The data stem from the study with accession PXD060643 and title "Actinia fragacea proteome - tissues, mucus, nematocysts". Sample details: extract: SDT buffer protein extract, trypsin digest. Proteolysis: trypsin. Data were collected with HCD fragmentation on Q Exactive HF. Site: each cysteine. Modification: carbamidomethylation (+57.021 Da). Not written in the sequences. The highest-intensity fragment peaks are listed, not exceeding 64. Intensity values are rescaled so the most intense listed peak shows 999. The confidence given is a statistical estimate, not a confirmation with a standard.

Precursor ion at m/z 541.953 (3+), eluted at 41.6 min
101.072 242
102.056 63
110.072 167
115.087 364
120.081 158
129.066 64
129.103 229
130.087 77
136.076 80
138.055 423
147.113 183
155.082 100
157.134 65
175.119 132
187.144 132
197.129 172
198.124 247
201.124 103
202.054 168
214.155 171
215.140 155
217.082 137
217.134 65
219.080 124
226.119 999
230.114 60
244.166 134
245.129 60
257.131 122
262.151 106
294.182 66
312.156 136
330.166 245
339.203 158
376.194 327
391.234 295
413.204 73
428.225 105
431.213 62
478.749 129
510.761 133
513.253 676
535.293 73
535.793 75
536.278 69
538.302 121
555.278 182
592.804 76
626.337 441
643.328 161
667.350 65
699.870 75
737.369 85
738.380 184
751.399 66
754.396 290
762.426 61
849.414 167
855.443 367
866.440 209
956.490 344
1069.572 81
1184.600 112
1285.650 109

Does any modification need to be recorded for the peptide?
No reportable modification.

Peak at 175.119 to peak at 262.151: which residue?
Gap: 87.032 | Match: serine (S) | Residue mass: 87.032

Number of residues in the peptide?
A total of 14 residues.

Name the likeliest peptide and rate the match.
PQITDLTTQLHNSR
Confidence: confident, 99%
Other contenders: none in contention

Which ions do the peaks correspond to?
175.119: y1 | 262.151: y2 | 376.194: y3 | 513.253: y4 | 257.131: y4^2 | 626.337: y5 | 754.396: y6 | 855.443: y7 | 428.225: y7^2 | 956.490: y8 | 478.749: y8^2 | 1069.572: y9 | 535.293: y9^2 | 1184.600: y10 | 592.804: y10^2 | 1285.650: y11 | 643.328: y11^2 | 699.870: y12^2 | 226.119: b2 | 339.203: b3 | 555.278: b5 | 737.369: y6-NH3 | 751.399: b7-H2O | 198.124: a2 | 536.278: precursor-NH3^3 | 187.144: IT-CO internal | 197.129: IT-H2O internal | 215.140: IT internal | 217.082: TD internal | 230.114: TQ internal | 312.156: ITD-H2O internal | 330.166: ITD internal | 431.213: TDLT internal | 101.072: imm. Q | 110.072: imm. H | 535.793: y9^2+i

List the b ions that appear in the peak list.
b2, b3 and b5.

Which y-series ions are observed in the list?
y1, y2, y3, y4, y5, y6, y7, y8, y9, y10, y11 and y12.

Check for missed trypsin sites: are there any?
None present.